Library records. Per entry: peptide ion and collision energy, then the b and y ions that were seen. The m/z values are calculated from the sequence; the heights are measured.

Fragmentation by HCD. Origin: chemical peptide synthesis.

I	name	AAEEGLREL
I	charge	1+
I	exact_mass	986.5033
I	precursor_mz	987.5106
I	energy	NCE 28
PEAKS
> 272.124 8 (b3)
> 401.167 7 (b4)
> 417.246 8 (y3)
> 458.188 13 (b5)
> 571.272 16 (b6)
> 587.351 100 (y5)
> 716.394 77 (y6)
> 727.373 43 (b7)
> 856.416 34 (b8)
END

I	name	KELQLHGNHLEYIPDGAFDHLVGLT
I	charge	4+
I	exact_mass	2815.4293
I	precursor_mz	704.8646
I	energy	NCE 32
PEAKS
> 120.066 100 (y1)
> 233.150 6 (y2)
> 258.145 2 (b2)
> 290.171 2 (y3)
> 371.229 5 (b3)
> 377.708 1 (y7²⁺)
> 389.239 1 (y4)
> 390.884 1 (b10³⁺)
> 433.898 13 (b11³⁺)
> 451.243 1 (y8²⁺)
> 488.253 13 (b12³⁺)
> 499.287 2 (b4)
> 529.281 22 (b9²⁺)
> 585.823 31 (b10²⁺)
> 621.312 6 (y12²⁺)
> 639.382 1 (y6)
> 650.344 74 (b11²⁺)
> 726.692 1 (b19³⁺)
> 731.875 96 (b12²⁺)
> 749.430 7 (b6)
> 754.409 3 (y7)
> 772.378 36 (b20³⁺)
> 773.390 11 (y21³⁺)
> 788.418 70 (b13²⁺)
> 810.073 12 (b21³⁺)
> 843.096 5 (b22³⁺)
> 862.103 13 (b23³⁺)
> 894.457 4 (b15²⁺)
> 901.478 3 (y8)
> 920.495 2 (b8)
> 922.968 5 (b16²⁺)
> 958.487 6 (b17²⁺)
> 1029.536 3 (y10)
> 1057.554 2 (b9)
> 1089.534 14 (b19²⁺)
> 1144.563 2 (y11)
> 1170.638 1 (b10)
> 1223.611 2 (y22²⁺)
> 1241.616 4 (y12)
END

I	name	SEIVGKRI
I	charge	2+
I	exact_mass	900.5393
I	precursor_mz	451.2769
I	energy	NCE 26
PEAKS
> 132.102 55 (y1)
> 217.082 100 (b2)
> 330.166 33 (b3)
> 343.240 46 (y6²⁺)
> 385.730 14 (b7²⁺)
> 473.319 67 (y4)
> 572.388 86 (y5)
> 685.472 52 (y6)
END

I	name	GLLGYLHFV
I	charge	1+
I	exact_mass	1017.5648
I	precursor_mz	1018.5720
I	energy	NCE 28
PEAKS
> 265.155 6 (y2)
> 341.218 6 (b4)
> 402.214 100 (y3)
> 504.282 21 (b5)
> 515.298 24 (y4)
> 617.366 12 (b6)
> 678.361 7 (y5)
> 735.382 17 (y6)
> 754.425 99 (b7)
> 848.466 10 (y7)
> 901.493 75 (b8)
END

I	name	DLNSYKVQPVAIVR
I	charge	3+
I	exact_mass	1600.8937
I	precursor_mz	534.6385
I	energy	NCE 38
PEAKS
> 175.119 24 (y1)
> 229.118 20 (b2)
> 274.187 8 (y2)
> 327.719 6 (y6²⁺)
> 343.161 6 (b3)
> 387.271 11 (y3)
> 430.193 4 (b4)
> 441.282 3 (y8²⁺)
> 458.309 55 (y4)
> 505.329 8 (y9²⁺)
> 557.377 19 (y5)
> 586.861 2 (y10²⁺)
> 593.257 1 (b5)
> 630.377 1 (y11²⁺)
> 654.430 100 (y6)
> 687.399 4 (y12²⁺)
> 714.398 1 (b13²⁺)
> 782.488 34 (y7)
> 820.420 5 (b7)
> 881.557 37 (y8)
> 948.479 3 (b8)
> 1009.652 10 (y9)
> 1172.715 2 (y10)
END

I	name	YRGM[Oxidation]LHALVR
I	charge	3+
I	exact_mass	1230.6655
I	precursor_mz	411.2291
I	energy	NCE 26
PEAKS
> 175.119 10 (y1)
> 229.658 1 (y4²⁺)
> 262.618 3 (b4²⁺)
> 274.187 7 (y2)
> 298.187 21 (y5²⁺)
> 320.172 1 (b2)
> 354.729 2 (y6²⁺)
> 377.193 2 (b3)
> 387.271 34 (y3)
> 387.689 27 (b6²⁺)
> 423.208 13 (b7²⁺)
> 456.758 4 (y8²⁺)
> 458.309 100 (y4)
> 479.750 5 (b8²⁺)
> 524.229 8 (b4)
> 529.284 2 (b9²⁺)
> 595.367 11 (y5)
> 637.313 18 (b5)
END

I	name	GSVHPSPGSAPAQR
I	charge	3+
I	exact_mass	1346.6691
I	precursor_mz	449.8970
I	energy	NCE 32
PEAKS
> 175.119 14 (y1)
> 236.137 49 (y4²⁺)
> 303.178 6 (y2)
> 374.215 21 (y3)
> 381.188 20 (b4)
> 471.267 100 (y4)
> 542.305 5 (y5)
> 565.273 11 (b6)
> 629.337 5 (y6)
> 686.358 6 (y7)
> 719.347 9 (b8)
> 806.379 8 (b9)
> 877.416 5 (b10)
END

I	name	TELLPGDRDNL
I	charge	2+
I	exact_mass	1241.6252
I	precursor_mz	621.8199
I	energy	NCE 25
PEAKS
> 132.102 1 (y1)
> 231.098 22 (b2)
> 344.182 51 (b3)
> 393.691 10 (y7²⁺)
> 450.233 3 (y8²⁺)
> 457.266 14 (b4)
> 499.251 1 (b9²⁺)
> 506.775 1 (y9²⁺)
> 517.273 1 (y4)
> 554.318 1 (b5)
> 556.273 1 (b10²⁺)
> 571.296 1 (y10²⁺)
> 632.300 1 (y5)
> 689.321 3 (y6)
> 786.374 100 (y7)
> 882.468 1 (b8)
> 899.458 10 (y8)
> 997.495 1 (b9)
> 1012.542 9 (y9)
> 1111.538 1 (b10)
END

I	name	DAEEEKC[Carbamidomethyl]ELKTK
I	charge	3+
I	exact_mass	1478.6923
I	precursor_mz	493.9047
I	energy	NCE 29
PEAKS
> 147.113 5 (y1)
> 187.071 34 (b2)
> 245.173 3 (y4²⁺)
> 248.160 9 (y2)
> 316.114 7 (b3)
> 376.255 5 (y3)
> 389.710 3 (y6²⁺)
> 445.157 1 (b4)
> 453.758 6 (y7²⁺)
> 489.340 6 (y4)
> 518.279 17 (y8²⁺)
> 582.800 40 (y9²⁺)
> 618.382 3 (y5)
> 647.321 100 (y10²⁺)
> 667.301 3 (b11²⁺)
> 682.840 10 (y11²⁺)
> 778.413 6 (y6)
> 862.325 1 (b7)
> 906.508 2 (y7)
> 991.367 2 (b8)
> 1035.550 1 (y8)
END

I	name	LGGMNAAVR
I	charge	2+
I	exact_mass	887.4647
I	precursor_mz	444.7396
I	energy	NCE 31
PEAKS
> 171.113 15 (b2)
> 175.119 13 (y1)
> 228.134 19 (b3)
> 265.656 1 (y5²⁺)
> 274.187 4 (y2)
> 331.176 2 (y6²⁺)
> 345.224 12 (y3)
> 359.175 1 (b4)
> 416.262 18 (y4)
> 530.305 37 (y5)
> 661.345 10 (y6)
> 718.366 38 (y7)
> 775.388 100 (y8)
END